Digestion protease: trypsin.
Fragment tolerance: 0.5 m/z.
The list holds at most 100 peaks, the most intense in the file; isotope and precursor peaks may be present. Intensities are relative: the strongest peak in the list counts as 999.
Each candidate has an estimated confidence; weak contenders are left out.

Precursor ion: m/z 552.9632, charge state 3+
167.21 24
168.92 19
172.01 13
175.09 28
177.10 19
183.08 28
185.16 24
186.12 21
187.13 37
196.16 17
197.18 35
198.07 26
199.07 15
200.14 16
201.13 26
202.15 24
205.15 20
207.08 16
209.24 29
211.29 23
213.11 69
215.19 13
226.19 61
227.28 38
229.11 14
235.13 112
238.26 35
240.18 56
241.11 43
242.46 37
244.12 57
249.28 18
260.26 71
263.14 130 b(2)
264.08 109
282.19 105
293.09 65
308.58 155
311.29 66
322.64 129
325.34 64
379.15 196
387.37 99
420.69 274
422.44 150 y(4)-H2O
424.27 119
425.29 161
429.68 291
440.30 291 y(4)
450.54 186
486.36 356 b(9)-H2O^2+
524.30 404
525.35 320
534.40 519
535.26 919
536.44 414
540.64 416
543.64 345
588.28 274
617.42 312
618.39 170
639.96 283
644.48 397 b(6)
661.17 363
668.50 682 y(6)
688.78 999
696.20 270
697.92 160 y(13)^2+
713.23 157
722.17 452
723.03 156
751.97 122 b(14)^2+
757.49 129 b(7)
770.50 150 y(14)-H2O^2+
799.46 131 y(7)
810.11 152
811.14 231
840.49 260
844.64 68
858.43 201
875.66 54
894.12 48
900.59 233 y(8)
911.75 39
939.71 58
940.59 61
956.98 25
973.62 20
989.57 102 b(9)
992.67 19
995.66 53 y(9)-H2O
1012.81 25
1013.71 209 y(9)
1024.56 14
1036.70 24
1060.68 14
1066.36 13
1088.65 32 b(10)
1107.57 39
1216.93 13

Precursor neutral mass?
1655.868 Da, calculated as (m/z − 1.00728) × 3.

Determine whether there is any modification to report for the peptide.
Yes, it has a heavy SILAC label on K15.

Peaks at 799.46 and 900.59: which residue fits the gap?
The gap equals 101.13 and corresponds to threonine (T), which has a residue mass of 101.05.

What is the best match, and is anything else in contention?
1. VYGNPILTMVEGEVK(+8) (almost certain, 98%)

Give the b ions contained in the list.
b2, b6, b7, b9, b10 and b14.

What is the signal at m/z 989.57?
m/z 989.57 is b(9): the first 9 residues (VYGNPILTM), charge 1+.

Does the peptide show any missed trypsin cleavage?
The peptide contains none.

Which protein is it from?
Dihydroorotase (pyrC, P65905), residues 405 to 419.